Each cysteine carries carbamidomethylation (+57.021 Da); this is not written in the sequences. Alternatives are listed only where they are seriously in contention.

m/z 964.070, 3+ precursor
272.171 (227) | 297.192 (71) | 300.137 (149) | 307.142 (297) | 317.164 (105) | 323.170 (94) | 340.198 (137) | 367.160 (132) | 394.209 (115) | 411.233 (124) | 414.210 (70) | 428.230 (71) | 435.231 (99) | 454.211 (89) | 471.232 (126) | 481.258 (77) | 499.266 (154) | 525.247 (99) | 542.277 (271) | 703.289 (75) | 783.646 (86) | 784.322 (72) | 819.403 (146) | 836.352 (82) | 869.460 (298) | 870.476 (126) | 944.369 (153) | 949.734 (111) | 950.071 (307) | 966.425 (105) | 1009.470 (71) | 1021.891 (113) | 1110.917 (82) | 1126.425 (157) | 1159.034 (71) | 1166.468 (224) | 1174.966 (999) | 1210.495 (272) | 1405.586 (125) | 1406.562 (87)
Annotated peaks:
307.142,y2 +CK
1405.586,y10
703.289,y10 2+
1126.425,y18 2+
1174.966,y19 2+ +P
1210.495,y20 2+ +A
471.232,b4
542.277,b5 +A
1166.468,y19-NH3 2+
454.211,b4-NH3
525.247,b5-NH3
297.192,internal-PAK
323.170,internal-APPG
367.160,internal-PPGD
Leading candidate: [Carbamyl]-MPAKAPPGDEEGFDYNEEERYDCK
Probability: 0.60

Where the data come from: Material from Homo sapiens was analysed. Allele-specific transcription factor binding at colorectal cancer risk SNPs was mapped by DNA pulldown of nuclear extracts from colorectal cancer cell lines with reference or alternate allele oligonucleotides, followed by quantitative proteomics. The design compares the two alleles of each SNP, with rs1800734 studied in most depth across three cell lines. Sample conditions: strain: LoVo. Protease: trypsin. Fragmentation technique: HCD.